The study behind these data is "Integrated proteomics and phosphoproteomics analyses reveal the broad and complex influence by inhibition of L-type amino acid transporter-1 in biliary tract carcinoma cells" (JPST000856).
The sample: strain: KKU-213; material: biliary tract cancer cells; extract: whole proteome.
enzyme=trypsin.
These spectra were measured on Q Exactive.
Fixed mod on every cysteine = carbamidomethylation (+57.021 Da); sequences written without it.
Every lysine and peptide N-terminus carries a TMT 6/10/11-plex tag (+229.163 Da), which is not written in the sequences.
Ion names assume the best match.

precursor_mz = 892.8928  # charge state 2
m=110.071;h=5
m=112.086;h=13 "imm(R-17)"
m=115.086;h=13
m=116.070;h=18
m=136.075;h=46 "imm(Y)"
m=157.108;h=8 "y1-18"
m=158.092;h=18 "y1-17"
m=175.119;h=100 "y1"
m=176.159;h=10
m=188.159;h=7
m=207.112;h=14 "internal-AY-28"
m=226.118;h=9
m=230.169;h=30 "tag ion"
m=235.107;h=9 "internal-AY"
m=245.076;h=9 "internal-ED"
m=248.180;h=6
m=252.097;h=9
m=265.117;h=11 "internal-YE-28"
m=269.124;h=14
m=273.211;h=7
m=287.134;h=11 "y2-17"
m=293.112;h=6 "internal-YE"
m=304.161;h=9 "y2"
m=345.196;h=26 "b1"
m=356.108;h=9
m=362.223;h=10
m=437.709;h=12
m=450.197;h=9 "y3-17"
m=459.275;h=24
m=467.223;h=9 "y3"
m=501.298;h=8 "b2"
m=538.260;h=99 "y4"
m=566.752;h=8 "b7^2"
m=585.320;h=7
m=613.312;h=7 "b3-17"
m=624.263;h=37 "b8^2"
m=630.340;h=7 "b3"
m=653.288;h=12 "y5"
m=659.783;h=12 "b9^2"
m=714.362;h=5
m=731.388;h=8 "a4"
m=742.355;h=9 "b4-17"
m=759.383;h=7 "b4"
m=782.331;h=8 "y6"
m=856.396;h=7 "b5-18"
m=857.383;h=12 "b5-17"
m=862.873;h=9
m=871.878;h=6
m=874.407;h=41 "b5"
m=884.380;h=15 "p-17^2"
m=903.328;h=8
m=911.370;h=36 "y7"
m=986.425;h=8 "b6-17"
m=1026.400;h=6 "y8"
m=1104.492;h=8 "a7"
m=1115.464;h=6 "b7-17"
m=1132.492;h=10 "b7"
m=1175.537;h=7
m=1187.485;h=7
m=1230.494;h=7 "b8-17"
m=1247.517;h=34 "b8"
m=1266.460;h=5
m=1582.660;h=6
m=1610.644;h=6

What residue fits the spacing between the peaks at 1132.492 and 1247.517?
Difference 115.025, in line with aspartate (D) (residue mass 115.027).

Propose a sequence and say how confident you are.
1) DREEDEEDAYER - 0.99